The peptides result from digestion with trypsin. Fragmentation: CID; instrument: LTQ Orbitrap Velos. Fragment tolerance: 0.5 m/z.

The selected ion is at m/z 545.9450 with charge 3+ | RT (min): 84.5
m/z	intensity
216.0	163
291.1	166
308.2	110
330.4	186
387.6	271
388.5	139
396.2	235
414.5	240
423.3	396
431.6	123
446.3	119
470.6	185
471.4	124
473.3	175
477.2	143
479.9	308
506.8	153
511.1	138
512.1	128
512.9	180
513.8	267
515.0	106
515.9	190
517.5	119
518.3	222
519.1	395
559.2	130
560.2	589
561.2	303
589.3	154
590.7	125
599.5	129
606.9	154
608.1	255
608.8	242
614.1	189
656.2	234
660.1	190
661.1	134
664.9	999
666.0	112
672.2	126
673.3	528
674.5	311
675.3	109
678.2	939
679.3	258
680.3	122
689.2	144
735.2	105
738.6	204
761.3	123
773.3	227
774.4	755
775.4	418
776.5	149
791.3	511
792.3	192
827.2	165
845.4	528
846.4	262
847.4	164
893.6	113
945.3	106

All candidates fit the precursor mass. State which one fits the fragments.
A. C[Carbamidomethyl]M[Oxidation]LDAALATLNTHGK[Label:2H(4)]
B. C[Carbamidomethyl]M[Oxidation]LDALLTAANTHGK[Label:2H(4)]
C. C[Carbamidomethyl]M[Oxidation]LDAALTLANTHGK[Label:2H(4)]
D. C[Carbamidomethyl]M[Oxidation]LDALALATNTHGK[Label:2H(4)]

The answer is A.

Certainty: 99%
What each peak is: y13++ (664.9); b6+ (678.2); y7+ (774.4); y5+ (560.2); y6+ (673.3); y8+ (845.4); b7+ (791.3); y7+ iso1 (775.4); y8++ (423.3); y9++ (479.9); y8+ iso1 (846.4); b6+ iso1 (679.3); y12++ (608.8); b7++ (396.2); b7-H2O+ (773.3); y14++ (738.6); b7+ iso1 (792.3); b9-H2O++ (473.3); b8++ (431.6); y4+ (446.3)